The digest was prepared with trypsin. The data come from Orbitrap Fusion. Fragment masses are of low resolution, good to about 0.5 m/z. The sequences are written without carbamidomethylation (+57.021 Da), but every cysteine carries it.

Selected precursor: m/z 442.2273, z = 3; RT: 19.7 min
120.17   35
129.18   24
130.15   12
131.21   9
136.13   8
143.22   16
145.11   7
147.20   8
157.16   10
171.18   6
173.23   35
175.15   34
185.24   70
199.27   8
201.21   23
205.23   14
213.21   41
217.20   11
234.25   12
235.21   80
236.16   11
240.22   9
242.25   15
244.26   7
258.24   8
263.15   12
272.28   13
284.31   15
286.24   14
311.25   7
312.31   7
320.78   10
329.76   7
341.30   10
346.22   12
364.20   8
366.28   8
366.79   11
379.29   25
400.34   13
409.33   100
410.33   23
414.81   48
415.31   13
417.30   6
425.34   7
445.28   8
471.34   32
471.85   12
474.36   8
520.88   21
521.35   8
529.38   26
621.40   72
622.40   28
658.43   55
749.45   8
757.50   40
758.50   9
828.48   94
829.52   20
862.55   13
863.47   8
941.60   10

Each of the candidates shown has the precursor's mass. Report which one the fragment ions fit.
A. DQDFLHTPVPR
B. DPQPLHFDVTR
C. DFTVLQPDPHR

DFTVLQPDPHR, candidate C.

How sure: 0.99
Matched peaks:
120.17: imm(F)
175.15: y1
205.23: y3²⁺
235.21: a2
263.15: b2
311.25: y5²⁺
346.22: b3-H2O
364.20: b3
366.28: y6-H2O²⁺
409.33: y3
410.33: y3 isotope
445.28: b4-H2O
621.40: y5
622.40: y5 isotope
749.45: y6
862.55: y7
863.47: y7 isotope